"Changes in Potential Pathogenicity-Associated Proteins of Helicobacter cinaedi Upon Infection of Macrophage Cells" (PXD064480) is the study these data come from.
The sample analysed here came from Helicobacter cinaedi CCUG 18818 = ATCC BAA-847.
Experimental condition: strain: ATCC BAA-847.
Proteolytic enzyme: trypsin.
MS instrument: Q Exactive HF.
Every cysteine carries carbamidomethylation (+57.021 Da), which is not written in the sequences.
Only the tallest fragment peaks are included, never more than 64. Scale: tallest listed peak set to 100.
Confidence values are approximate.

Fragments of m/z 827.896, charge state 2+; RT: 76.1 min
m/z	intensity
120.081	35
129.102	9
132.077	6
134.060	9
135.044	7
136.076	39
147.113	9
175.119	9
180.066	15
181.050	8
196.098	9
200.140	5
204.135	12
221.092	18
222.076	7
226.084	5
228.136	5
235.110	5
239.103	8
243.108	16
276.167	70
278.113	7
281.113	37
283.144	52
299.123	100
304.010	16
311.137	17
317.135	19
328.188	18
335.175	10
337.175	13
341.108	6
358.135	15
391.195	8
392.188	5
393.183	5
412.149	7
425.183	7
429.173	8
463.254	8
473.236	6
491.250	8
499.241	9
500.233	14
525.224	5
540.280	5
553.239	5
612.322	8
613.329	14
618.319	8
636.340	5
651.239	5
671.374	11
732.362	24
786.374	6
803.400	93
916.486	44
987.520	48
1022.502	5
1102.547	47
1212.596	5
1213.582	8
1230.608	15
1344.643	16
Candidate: FYNQDAIANNLDTR
Match confidence: 99%
Alternative assignments: none
PTMs: none
Intensity explained: 57%
Bond coverage: 11 of 13
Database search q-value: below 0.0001
Precursor neutral mass: 1653.777 Da
Order not fixed by the main ion series: F1-Y2, N10-L11
Ions assigned:
120.081	imm. F
136.076	imm. Y
175.119	y1
200.140	int NL-CO
228.136	int NL
243.108	int NQ
276.167	y2
278.113	int YN
283.144	a2
311.137	b2
358.135	int NQD
391.195	y3
425.183	b3
429.173	int NQDA
553.239	b4
618.319	y5
651.239	b5-NH3
732.362	y6
786.374	y7-NH3
803.400	y7
916.486	y8
987.520	y9
1102.547	y10
1212.596	y11-H2O
1213.582	y11-NH3
1230.608	y11
1344.643	y12